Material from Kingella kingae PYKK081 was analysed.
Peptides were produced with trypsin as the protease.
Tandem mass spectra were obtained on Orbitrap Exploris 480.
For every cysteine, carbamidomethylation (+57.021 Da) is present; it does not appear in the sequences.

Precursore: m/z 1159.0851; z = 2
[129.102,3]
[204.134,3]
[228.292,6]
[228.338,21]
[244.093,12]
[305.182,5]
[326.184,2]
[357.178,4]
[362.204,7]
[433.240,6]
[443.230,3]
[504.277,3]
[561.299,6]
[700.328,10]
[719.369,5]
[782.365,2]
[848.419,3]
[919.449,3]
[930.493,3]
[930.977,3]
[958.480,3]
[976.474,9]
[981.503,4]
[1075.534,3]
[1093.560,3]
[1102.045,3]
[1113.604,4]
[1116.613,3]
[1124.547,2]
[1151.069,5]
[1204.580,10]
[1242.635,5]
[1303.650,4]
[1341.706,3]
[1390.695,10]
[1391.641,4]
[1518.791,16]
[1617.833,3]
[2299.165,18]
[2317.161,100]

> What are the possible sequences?
DQITGNAVKSVEVGAEGTGAAGTGK
Posterior probability: 0.99

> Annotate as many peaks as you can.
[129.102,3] y1-H2O
[204.134,3] y2
[228.292,6] unknown
[228.338,21] unknown
[244.093,12] b2
[305.182,5] y3
[326.184,2] unknown
[357.178,4] b3
[362.204,7] y4
[433.240,6] y5
[443.230,3] unknown
[504.277,3] y6
[561.299,6] y7
[700.328,10] b7
[719.369,5] y9
[782.365,2] b8-NH3
[848.419,3] y10
[919.449,3] y11
[930.493,3] unknown
[930.977,3] unknown
[958.480,3] unknown
[976.474,9] y12
[981.503,4] unknown
[1075.534,3] y13
[1093.560,3] unknown
[1102.045,3] unknown
[1113.604,4] b11
[1116.613,3] unknown
[1124.547,2] unknown
[1151.069,5] unknown
[1204.580,10] y14
[1242.635,5] b12
[1303.650,4] y15
[1341.706,3] b13
[1390.695,10] y16
[1391.641,4] unknown
[1518.791,16] y17
[1617.833,3] y18
[2299.165,18] unknown
[2317.161,100] parent

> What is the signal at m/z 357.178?
m/z 357.178 corresponds to b3, i.e. the first 3 residues (DQI), charge 1+.

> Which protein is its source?
PilA1 (pilA1, B6SE73), residues 77 to 101.

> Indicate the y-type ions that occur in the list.
y2, y3, y4, y5, y6, y7, y9, y10, y11, y12, y13, y14, y15, y16, y17 and y18.